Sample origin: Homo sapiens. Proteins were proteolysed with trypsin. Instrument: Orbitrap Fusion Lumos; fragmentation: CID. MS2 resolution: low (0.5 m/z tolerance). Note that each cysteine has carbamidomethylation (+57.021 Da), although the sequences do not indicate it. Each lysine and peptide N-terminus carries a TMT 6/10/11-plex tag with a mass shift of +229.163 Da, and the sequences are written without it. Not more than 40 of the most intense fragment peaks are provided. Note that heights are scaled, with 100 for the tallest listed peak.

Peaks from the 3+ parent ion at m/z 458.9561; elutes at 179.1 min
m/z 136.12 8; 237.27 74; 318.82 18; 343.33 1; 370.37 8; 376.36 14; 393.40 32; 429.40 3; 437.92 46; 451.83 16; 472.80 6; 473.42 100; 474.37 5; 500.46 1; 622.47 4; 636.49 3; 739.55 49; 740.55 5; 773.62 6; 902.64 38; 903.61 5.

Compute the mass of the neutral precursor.
It is 1373.846 Da, since (m/z − 1.00728) × 3 gives that value.

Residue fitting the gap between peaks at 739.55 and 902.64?
A gap of 163.09 fits tyrosine (Y), residue mass 163.06.

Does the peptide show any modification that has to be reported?
No modifications to list.

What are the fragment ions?
136.12 → immonium Y
237.27 → y2^2
318.82 → y3^2
343.33 → b1
370.37 → b4^2
376.36 → y1
451.83 → b5^2
473.42 → y2
474.37 → y2 M+1
636.49 → y3
739.55 → b4
740.55 → b4 M+1
902.64 → b5
903.61 → b5 M+1

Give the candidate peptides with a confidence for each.
ILPWYPK (confident)

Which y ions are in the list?
y1, y2 and y3.

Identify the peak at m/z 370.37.
The ion b4^2 gives the peak at m/z 370.37; it corresponds to the first 4 residues (ILPW), charge 2+.

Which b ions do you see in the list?
b1, b4 and b5.

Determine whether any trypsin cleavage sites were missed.
No, none.